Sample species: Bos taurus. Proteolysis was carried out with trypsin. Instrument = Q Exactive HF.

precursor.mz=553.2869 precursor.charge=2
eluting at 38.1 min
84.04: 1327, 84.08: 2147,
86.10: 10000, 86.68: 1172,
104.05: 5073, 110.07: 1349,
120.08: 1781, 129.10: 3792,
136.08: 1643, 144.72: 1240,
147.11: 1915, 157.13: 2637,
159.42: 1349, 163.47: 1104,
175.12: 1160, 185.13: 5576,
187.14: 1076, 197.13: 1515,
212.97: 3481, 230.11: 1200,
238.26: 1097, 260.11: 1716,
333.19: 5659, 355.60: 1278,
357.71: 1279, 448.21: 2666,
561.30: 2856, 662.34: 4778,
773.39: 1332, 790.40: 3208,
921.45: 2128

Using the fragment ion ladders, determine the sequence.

The precursor, m/z 553.2869 with charge state 2+, has neutral mass 1104.559 Da.

Starting from water plus a proton (19.018), the y series reads from the C-terminus:
y1 175.12: +156.10 = R
y3 333.19: +158.07 = a gap that could be A + S, or G + T
y4 448.21: +115.02 = D
y5 561.30: +113.09 = L/I
y6 662.34: +101.04 = T
y7 790.40: +128.06 = Q
y8 921.45: +131.05 = M
The last y ion falls 184.12 short of MH+, which corresponds to a gap that could be A + L/I

b series, reading in from the N-terminus, initial value a proton (1.007):
b2 185.13: +184.12 = a gap that could be A + L/I
b? 773.39: +588.26 = a gap, left open
Beyond the last b ion, up to the whole peptide (MH+, less water): 314.17 = a gap that could be K + W

So far the sequence reads [184.12 Da]MQTLD[158.07 Da]R, with masses in place of the unread parts. L stands for leucine or isoleucine, which have the same mass.

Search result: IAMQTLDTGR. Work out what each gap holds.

- IA: calculated 184.121, observed 184.12
- TG: calculated 158.069, observed 158.07
Whole peptide: calculated 1104.560 Da, measured 1104.559.

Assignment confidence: confident, 99%
Fragment matches: 175.12 (y1 +R), 333.19 (y3 +TG), 448.21 (y4 +D), 561.30 (y5 +L), 662.34 (y6 +T), 790.40 (y7 +Q), 921.45 (y8 +M), 185.13 (b2 +IA), 773.39 (b7), 157.13 (a2), 230.11 (int QT), 260.11 (int MQ), 84.04 (imm. Q-NH3), 86.10 (imm. L/I), 104.05 (imm. M)